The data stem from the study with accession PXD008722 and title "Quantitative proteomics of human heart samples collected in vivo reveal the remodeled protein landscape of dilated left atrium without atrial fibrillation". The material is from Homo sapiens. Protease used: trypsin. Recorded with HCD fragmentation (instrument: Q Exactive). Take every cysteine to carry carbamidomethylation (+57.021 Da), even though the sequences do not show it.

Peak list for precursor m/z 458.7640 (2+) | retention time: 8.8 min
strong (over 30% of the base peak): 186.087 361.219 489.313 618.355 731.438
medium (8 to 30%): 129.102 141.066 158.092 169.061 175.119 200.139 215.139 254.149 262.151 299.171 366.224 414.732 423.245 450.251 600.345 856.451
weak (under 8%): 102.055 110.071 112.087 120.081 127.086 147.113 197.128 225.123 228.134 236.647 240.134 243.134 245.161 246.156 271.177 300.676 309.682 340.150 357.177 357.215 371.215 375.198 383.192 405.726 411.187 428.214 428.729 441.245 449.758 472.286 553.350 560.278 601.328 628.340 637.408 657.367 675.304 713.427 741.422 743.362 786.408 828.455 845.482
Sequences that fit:
1) ANLEKVSR (confidence 0.99)
Mods: none
Calculated mass: 915.5138 Da
Backbone bonds with an ion: 7 of 7
From protein: Myosin-6 (MYH6, P13533)
Location: 1245-1252
Protein's organism: Homo sapiens
Order taken from the database: none
Peak labels:
* 175.119 = y1+
* 262.151 = y2+
* 361.219 = y3+
* 489.313 = y4+
* 245.161 = y4++
* 618.355 = y5+
* 309.682 = y5++
* 731.438 = y6+
* 366.224 = y6++
* 845.482 = y7+
* 423.245 = y7++
* 186.087 = b2+
* 299.171 = b3+
* 428.214 = b4+
* 472.286 = y4-NH3+
* 236.647 = y4-NH3++
* 600.345 = y5-H2O+
* 601.328 = y5-NH3+
* 300.676 = y5-H2O++
* 713.427 = y6-H2O+
* 357.215 = y6-H2O++
* 828.455 = y7-NH3+
* 414.732 = y7-NH3++
* 169.061 = b2-NH3+
* 411.187 = b4-NH3+
* 158.092 = a2+
* 271.177 = a3+
* 449.758 = parent-H2O++
* 450.251 = parent-NH3++
* 200.139 = internal NL-CO
* 215.139 = internal LE-CO
* 225.123 = internal LE-H2O
* 228.134 = internal NL
* 243.134 = internal LE
* 357.177 = internal NLE
* 102.055 = E immonium
* 112.087 = R-NH3 immonium